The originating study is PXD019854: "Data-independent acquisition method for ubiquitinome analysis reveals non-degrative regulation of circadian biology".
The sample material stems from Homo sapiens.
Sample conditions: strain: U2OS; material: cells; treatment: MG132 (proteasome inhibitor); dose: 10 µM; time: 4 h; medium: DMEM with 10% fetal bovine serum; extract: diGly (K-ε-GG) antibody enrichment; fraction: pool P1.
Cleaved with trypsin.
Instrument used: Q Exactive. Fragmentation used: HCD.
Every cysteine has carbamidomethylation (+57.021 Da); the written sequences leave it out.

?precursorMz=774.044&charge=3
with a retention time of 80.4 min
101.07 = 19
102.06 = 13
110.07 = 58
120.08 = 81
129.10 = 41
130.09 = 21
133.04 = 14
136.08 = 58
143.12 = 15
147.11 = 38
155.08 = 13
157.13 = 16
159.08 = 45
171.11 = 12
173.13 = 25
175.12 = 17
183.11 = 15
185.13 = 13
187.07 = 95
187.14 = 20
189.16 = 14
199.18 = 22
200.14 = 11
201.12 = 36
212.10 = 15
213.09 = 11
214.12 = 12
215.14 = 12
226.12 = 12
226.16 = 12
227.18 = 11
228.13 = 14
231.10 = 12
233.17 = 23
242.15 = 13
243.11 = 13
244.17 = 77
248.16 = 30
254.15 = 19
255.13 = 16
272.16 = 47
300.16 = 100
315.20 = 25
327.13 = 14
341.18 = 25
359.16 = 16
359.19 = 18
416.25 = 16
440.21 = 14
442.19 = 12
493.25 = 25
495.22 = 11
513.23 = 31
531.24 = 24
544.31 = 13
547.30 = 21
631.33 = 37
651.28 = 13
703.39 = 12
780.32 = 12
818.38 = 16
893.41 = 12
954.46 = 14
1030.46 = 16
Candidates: {"DALLSALSIQN(deam)YHLECNETK": "50%", "DALLSALSIQ(deam)NYHLECNETK": "20%", "DALLSALSIQNYHLECNETK isolated at M+1": "5%"}
Neutral mass: 2319.110 Da
Fragment annotation (first sequence):
m/z 147.11: y1
m/z 248.16: y2
m/z 651.28: y5
m/z 780.32: y6
m/z 893.41: y7
m/z 1030.46: y8
m/z 187.07: b2
m/z 300.16: b3
m/z 129.10: y1-H2O
m/z 130.09: y1-NH3
m/z 359.19: y3-H2O
m/z 159.08: a2
m/z 272.16: a3
m/z 101.07: Imm-Q
m/z 102.06: Imm-E
m/z 110.07: Imm-H
m/z 133.04: Imm-C(cam)
m/z 136.08: Imm-Y